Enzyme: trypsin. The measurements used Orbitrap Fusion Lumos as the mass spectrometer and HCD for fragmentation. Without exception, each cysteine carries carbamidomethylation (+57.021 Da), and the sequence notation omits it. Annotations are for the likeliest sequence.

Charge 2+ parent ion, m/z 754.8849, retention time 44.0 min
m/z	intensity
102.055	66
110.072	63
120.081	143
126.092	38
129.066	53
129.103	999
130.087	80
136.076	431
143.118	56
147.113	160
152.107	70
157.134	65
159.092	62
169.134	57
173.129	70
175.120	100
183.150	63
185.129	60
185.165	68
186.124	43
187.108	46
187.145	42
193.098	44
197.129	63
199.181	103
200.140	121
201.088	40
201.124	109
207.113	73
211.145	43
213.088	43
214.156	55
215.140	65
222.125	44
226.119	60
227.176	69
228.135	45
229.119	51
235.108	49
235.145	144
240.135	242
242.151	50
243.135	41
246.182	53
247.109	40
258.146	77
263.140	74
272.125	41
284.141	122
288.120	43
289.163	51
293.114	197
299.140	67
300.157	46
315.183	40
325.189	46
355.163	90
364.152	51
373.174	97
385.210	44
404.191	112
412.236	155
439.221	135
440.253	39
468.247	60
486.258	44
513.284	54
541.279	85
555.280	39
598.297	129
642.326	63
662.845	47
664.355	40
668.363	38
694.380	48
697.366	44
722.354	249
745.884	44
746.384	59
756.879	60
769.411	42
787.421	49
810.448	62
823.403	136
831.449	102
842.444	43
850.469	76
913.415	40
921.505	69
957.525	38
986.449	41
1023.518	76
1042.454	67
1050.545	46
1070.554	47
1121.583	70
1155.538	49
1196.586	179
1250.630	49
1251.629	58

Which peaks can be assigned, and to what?
439.221 = y3+, 722.354 = y5+, 823.403 = y6+, 1023.518 = y8+, 1251.629 = y10+, 258.146 = b2+, 373.174 = b3+, 486.258 = b4+, 787.421 = b7+, 1070.554 = b9+, 664.355 = b11++, 293.114 = y2-H2O+, 240.135 = b2-H2O+, 355.163 = b3-H2O+, 468.247 = b4-H2O+, 555.280 = b5-H2O+, 668.363 = b6-H2O+, 769.411 = b7-H2O+, 385.210 = b7-H2O++, 102.055 = a1+, 745.884 = p-H2O++, 412.236 = internal PWK, 513.284 = internal TPWK, 541.279 = internal PWKE, 136.076 = Y immonium, 159.092 = W immonium, 746.384 = p-H2O++ isotope

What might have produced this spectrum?
EKDLSITPWKEY
Probability correct: 99%
Runners-up: none in contention

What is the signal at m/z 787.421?
mz=787.421; ion=b7+; description=the first 7 residues (EKDLSIT), charge 1+

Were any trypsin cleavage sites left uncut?
No cut occurred after K2 and K10, so the count is 2.

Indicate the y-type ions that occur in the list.
y3, y5, y6, y8 and y10.

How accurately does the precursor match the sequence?
-0.4 ppm, based on a calculated m/z of 754.8852.